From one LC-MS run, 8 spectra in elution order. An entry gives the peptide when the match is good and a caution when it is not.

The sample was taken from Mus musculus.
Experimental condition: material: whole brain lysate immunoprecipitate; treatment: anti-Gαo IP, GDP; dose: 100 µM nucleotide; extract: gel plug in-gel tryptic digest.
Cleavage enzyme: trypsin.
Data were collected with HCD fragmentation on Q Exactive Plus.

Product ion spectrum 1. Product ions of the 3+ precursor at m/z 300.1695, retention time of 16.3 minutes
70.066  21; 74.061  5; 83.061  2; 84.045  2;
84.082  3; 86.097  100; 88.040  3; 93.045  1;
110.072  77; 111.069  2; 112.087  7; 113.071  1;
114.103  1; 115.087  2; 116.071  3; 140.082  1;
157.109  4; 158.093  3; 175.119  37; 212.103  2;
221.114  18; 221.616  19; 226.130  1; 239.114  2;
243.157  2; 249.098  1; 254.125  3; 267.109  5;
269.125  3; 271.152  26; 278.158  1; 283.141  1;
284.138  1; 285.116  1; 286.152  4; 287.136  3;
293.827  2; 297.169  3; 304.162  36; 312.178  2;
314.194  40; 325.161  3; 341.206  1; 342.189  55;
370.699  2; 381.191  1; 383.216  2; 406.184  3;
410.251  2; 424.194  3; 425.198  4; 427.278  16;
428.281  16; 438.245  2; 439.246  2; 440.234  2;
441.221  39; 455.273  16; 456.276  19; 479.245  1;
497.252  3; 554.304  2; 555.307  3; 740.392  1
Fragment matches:
- y1, 175.119
- y2, 304.162
- y3, 441.221
- y3++, 221.114
- y4, 554.304
- b2, 271.152
- b3, 342.189
- b4, 455.273
- y1-H2O, 157.109
- y1-NH3, 158.093
- y2-H2O, 286.152
- y2-NH3, 287.136
- y3-NH3, 424.194
- b2-NH3, 254.125
- b3-NH3, 325.161
- b4-NH3, 438.245
- a2, 243.157
- a3, 314.194
- a4, 427.278
- int HE-CO, 239.114
- int HE-H2O, 249.098
- int HE, 267.109
- immonium E-H2O, 84.045
- immonium L/I, 86.097
- immonium H, 110.072
- immonium R-NH3, 112.087
- y4 13C, 555.307
Suggested sequence: RNALHER selected as M+3
P(correct): 99%
Also possible: nothing close

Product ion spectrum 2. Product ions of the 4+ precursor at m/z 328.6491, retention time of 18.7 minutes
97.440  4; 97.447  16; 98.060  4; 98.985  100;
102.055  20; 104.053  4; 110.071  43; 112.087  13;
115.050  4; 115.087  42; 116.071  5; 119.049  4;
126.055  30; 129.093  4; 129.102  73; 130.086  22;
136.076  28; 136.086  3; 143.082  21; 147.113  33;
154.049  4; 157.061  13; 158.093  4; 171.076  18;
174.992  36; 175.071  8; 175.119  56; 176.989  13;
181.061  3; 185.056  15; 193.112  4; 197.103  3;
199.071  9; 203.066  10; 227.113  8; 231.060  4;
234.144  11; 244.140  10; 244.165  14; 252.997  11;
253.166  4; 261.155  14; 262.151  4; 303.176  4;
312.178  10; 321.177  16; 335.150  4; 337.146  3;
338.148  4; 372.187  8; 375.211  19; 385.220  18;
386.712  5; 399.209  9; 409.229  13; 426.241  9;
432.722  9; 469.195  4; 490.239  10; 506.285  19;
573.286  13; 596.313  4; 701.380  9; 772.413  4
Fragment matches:
- y1, 175.119
- y2, 312.178
- y3, 409.229
- y4, 506.285
- y6++, 375.211
- y7++, 432.722
- y8++, 490.239
- y1-NH3, 158.093
- b2-H2O, 199.071
- a1, 102.055
- immonium H, 110.071
- immonium R-NH3, 112.087
Suggested sequence: ESDDDSRPPHR selected as M+1
P(correct): 99%
Also possible: nothing close

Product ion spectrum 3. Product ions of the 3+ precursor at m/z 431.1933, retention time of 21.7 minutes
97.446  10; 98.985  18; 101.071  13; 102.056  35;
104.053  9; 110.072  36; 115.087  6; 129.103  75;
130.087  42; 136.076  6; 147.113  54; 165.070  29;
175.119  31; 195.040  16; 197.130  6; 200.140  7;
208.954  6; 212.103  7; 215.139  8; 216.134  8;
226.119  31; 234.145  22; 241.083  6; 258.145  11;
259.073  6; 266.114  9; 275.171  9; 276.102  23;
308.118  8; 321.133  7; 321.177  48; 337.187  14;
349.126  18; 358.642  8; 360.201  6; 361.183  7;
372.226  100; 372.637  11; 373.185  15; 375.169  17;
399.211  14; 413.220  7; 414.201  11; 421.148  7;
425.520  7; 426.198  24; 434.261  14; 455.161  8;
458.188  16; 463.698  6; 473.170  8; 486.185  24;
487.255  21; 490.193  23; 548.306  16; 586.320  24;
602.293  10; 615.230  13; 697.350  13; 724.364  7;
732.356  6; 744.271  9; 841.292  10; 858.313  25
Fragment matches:
- y1, 147.113
- y2, 234.145
- y3, 321.177
- y4, 434.261
- y5, 548.306
- b3, 349.126
- b4, 486.185
- b5, 615.230
- b5++, 308.118
- b6, 744.271
- b6++, 372.637
- b7, 858.313
- y1-H2O, 129.103
- y1-NH3, 130.087
- y2-H2O, 216.134
- b2-NH3, 195.040
- b7-NH3, 841.292
- b7-NH3++, 421.148
- a3, 321.133
- a4, 458.188
- p-NH3+++, 425.520
- immonium E, 102.056
- immonium H, 110.072
Suggested sequence: N[Ammonia-loss]NHHEENISSK
P(correct): 35%
Also possible: NN[Ammonia-loss]HHEENISSK 35%
Same sequence; the site is what is uncertain.

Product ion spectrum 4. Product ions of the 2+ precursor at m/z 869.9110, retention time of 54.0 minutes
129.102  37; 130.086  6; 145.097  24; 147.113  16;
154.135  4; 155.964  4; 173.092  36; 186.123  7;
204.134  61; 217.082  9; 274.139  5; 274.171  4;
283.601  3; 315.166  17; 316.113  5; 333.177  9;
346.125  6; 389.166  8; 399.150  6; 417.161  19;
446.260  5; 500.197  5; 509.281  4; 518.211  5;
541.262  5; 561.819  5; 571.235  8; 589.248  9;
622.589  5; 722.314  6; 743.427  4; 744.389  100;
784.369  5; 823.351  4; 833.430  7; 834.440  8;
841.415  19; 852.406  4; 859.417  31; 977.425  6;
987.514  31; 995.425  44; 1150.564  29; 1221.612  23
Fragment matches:
- y1, 147.113
- y2, 204.134
- y3, 333.177
- y4, 446.260
- y7, 744.389
- y8, 859.417
- y9, 987.514
- y10, 1150.564
- y11, 1221.612
- b2, 173.092
- b3, 274.139
- b4, 389.166
- b5, 518.211
- b6, 589.248
- b9, 995.425
- y1-H2O, 129.102
- y1-NH3, 130.086
- y2-H2O, 186.123
- y3-H2O, 315.166
- y8-H2O, 841.415
- b5-H2O, 500.197
- b6-H2O, 571.235
- b9-H2O, 977.425
- a2, 145.097
- int TD, 217.082
- int DEA, 316.113
- int TDE, 346.125
- int ATDE, 417.161
- int PSNLQ[Deamidated], 541.262
Suggested sequence: TATDEAYKDPSNLQ[Deamidated]GK
P(correct): 99%
Also possible: nothing close

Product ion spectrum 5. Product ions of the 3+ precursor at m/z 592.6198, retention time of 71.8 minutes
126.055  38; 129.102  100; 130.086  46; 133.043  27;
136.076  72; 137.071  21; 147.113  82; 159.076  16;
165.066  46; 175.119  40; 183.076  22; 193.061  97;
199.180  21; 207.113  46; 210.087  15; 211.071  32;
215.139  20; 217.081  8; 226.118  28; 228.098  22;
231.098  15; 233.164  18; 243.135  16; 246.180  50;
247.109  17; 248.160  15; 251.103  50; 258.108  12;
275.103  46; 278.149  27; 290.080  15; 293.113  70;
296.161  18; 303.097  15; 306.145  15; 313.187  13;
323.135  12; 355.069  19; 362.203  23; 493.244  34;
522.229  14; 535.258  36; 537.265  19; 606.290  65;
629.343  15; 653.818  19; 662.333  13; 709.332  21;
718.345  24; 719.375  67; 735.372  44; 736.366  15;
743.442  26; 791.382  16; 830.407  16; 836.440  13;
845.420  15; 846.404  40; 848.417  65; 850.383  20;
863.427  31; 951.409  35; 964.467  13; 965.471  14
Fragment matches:
- y1, 147.113
- y2, 246.180
- y4, 535.258
- y5, 606.290
- y6, 719.375
- y7, 848.417
- y11++, 653.818
- y12++, 718.345
- b2, 228.098
- y1-H2O, 129.102
- y1-NH3, 130.086
- y7-H2O, 830.407
- y9-NH3++, 537.265
- y12-H2O++, 709.332
- b2-H2O, 210.087
- b2-NH3, 211.071
- a3, 313.187
- immonium C(cam), 133.043
Suggested sequence: [Acetyl]-QGLETDNKELAC[Carbamidomethyl]EVK
P(correct): 75%
Also possible: nothing close

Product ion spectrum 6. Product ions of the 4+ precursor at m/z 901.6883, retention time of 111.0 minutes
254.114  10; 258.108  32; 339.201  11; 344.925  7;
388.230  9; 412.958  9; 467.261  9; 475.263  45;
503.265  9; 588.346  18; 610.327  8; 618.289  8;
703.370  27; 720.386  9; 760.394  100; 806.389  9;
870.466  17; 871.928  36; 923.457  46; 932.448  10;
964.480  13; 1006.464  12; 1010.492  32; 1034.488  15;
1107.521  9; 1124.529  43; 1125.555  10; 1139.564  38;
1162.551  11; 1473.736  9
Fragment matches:
- y4, 388.230
- y5, 475.263
- y6, 588.346
- y7, 703.370
- y8, 760.394
- y9, 923.457
- y10, 1010.492
- y11, 1124.529
- y11-NH3, 1107.521
- b3-H2O, 258.108
- int PGYGK, 503.265
- int PGYGKN[Deamidated], 618.289
Suggested sequence: TSSLPGYGKN[Deamidated]GLHRPVSTDFAQYNSYGDISGGVR selected as M+2
P(correct): 85%
Also possible: nothing close

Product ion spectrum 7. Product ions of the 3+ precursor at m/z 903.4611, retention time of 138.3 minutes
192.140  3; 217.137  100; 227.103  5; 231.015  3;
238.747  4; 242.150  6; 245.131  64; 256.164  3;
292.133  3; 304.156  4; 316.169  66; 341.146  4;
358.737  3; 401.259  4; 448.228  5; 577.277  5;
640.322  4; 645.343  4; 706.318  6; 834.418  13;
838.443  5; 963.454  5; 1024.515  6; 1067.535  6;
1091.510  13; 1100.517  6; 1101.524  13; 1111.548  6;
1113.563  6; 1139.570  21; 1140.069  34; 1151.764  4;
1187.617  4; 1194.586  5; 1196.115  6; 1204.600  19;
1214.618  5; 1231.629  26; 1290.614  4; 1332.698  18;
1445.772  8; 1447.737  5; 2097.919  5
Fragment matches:
- y3, 448.228
- y4, 577.277
- y5, 706.318
- y6, 834.418
- y7, 963.454
- y8, 1091.510
- y9, 1204.600
- y10, 1332.698
- y11, 1445.772
- y13++, 838.443
- y17++, 1067.535
- y19++, 1139.570
- y20++, 1196.115
- y21++, 1231.629
- b2, 245.131
- b3, 316.169
- y20-NH3++, 1187.617
- a2, 217.137
- int LQ, 242.150
- y19++ 13C, 1140.069
Suggested sequence: MIALGSSLEETEIKLQEKEEC[Carbamidomethyl]LR selected as M+2
P(correct): 99%
Also possible: nothing close

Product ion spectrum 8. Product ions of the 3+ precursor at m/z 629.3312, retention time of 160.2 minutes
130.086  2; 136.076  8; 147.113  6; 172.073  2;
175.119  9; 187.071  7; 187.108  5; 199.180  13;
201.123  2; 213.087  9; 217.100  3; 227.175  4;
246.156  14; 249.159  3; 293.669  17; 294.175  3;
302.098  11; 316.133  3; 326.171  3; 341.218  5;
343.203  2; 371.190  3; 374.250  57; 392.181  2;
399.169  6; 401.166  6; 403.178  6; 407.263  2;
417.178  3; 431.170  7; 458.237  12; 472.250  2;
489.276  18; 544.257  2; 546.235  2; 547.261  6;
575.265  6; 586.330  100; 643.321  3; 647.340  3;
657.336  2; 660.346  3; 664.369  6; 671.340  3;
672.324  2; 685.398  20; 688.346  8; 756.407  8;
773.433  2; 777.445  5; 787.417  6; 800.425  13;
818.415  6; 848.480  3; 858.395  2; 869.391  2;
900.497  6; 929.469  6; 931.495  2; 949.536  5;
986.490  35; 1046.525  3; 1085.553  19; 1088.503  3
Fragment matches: no ion series assigned
Suggested sequence: unassigned